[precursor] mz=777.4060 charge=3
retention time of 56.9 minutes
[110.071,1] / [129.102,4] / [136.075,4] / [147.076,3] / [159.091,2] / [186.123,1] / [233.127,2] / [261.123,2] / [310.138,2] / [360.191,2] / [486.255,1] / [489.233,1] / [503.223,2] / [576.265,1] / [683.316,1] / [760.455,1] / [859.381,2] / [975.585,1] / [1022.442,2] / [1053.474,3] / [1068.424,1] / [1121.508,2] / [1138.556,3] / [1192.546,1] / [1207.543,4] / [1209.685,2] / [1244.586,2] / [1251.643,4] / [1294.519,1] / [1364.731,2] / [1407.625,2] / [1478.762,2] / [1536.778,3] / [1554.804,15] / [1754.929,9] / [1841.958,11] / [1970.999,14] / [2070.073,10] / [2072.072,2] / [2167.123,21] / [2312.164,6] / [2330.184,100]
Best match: YPVESPEGYVAYSKAATVTGKL 99%
Elemental formula: C107H164N24O34
Calculated monoisotopic mass: 2329.1842 Da
Share of listed intensity explained: 73%
Bonds covered: 11 of 21
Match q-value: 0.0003
Neutral mass: 2329.196 Da
Stretches of unproven order: P6-G8, S13-K14, A15-L22
Annotated peaks:
760.455,y(8)
975.585,y(10)
1209.685,y(12)
1754.929,y(17)
1841.958,y(18)
1970.999,y(19)
2070.073,y(20)
2167.123,y(21)
261.123,b(2)
360.191,b(3)
489.233,b(4)
576.265,b(5)
859.381,b(8)
1022.442,b(9)
1121.508,b(10)
1192.546,b(11)
233.127,a(2)
2330.184,prec
136.075,imm. Y

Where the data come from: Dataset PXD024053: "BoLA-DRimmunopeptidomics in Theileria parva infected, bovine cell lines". Sample species: Bos taurus. There was no protease digestion in this experiment.